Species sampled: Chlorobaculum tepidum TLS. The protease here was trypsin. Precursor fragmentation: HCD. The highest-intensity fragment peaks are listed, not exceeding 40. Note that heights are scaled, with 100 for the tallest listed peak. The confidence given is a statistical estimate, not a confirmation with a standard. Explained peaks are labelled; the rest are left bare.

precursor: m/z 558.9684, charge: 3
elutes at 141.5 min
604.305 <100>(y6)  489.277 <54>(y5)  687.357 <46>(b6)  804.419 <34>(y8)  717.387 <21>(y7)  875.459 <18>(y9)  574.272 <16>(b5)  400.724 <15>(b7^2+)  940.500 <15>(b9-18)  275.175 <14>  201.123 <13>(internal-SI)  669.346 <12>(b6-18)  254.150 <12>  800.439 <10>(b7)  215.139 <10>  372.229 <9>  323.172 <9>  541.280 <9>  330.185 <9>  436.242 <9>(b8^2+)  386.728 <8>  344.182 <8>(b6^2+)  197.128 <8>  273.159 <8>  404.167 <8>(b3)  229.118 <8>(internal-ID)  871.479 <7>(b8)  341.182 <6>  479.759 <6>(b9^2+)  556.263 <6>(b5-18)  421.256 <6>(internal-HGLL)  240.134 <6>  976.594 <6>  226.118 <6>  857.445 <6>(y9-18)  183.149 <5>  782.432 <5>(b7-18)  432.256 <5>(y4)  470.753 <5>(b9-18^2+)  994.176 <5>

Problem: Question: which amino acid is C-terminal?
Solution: Arginine, symbol R.

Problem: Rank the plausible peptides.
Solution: {"EHHGLLLASIDGGSLR": "99%"}

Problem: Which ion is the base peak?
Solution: Ion: y6. m/z: 604.305. Corresponds to the last 6 residues (DGGSLR), charge 1+.

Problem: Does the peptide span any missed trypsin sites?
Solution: Zero.

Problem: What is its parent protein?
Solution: Cytosol non-specific dipeptidase (pepD, Q8KDJ2), residues 241 to 256.

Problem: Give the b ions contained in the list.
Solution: b3, b5, b6, b7, b8 and b9.